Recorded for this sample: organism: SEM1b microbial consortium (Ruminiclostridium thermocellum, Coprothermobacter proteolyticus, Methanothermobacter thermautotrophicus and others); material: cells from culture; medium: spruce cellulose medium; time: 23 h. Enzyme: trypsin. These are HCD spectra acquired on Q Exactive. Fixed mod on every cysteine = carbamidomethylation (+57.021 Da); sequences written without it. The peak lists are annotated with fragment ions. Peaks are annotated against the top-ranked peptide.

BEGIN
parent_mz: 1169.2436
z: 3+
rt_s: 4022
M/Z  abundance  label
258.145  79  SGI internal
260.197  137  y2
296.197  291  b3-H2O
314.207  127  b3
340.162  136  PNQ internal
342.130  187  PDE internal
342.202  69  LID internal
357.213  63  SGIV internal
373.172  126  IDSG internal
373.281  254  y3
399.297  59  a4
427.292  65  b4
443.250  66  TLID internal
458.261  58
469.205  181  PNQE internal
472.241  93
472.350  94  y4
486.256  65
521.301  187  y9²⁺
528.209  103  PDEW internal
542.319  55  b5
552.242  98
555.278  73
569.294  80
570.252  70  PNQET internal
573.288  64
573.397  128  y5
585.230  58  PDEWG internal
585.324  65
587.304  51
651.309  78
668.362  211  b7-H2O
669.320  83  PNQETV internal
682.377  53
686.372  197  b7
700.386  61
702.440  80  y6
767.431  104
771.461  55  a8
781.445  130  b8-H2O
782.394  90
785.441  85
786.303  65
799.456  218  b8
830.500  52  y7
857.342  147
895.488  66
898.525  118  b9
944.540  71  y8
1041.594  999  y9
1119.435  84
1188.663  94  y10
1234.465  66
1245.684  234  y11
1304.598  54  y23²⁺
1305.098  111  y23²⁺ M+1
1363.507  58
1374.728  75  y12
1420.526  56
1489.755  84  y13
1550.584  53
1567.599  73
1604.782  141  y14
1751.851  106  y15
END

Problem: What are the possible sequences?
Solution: VTLIDSGIVPDEWGSNAFDDEGFPNQETVLIK
Confidence: almost certain, 99%
Other possibilities: none found

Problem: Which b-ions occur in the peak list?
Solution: b3, b4, b5, b7, b8 and b9.

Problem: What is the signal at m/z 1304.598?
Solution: What appears at m/z 1304.598 is y23²⁺, namely the last 23 residues (PDEWGSNAFDDEGFPNQETVLIK), charge 2+.